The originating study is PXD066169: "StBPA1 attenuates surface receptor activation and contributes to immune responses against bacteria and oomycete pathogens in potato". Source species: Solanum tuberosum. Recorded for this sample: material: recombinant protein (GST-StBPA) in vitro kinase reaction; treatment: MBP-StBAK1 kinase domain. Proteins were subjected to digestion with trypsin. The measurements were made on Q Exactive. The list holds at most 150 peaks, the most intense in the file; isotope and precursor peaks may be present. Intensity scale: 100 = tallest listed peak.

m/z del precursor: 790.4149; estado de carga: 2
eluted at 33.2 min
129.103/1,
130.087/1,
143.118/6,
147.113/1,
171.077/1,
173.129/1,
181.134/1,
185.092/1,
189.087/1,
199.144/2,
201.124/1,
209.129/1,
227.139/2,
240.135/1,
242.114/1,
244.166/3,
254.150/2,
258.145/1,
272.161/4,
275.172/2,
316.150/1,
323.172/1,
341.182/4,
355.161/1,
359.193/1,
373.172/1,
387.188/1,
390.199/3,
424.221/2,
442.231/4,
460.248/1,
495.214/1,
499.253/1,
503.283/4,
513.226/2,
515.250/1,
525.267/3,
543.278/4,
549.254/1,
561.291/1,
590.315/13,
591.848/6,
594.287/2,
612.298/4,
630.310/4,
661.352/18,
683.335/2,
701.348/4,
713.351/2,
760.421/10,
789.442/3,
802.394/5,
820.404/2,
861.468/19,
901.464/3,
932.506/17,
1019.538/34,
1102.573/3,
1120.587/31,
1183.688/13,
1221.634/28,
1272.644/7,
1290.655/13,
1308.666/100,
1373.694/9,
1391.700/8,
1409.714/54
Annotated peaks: y1 +K (147.11), y2 +Q (275.17), y3 +D (390.20), y4 +L (503.28), y5 +S (590.32), y6 +A (661.35), y7 +V (760.42), y8 +T (861.47), y9 +A (932.51), y10 +S (1019.54), y11 +T (1120.59), y12 +T (1221.63), y13 +S (1308.67), y14 +T (1409.71), b2 +(+57.02)-IT (272.16), b3 +S (359.19), b5 +TT (561.29), b8 +SAT (820.40), y1-H2O (129.10), y1-NH3 (130.09), y2-NH3 (258.15), y3-NH3 (373.17), y11-H2O (1102.57), y13-H2O (1290.66), y14-H2O (1391.70), b2-H2O (254.15), b3-H2O (341.18), b4-H2O (442.23), b5-H2O (543.28), b6-H2O (630.31), b7-H2O (701.35), b8-H2O (802.39), b9-H2O (901.46), a1 (143.12), a2 (244.17), internal-TS-H2O (171.08), internal-TV-CO (173.13), internal-TS (189.09), internal-TV (201.12), internal-SLD (316.15), internal-ASLD (387.19)
Candidate sequences:
- (+57.02)-ITSTTSATVASLDQK, tentative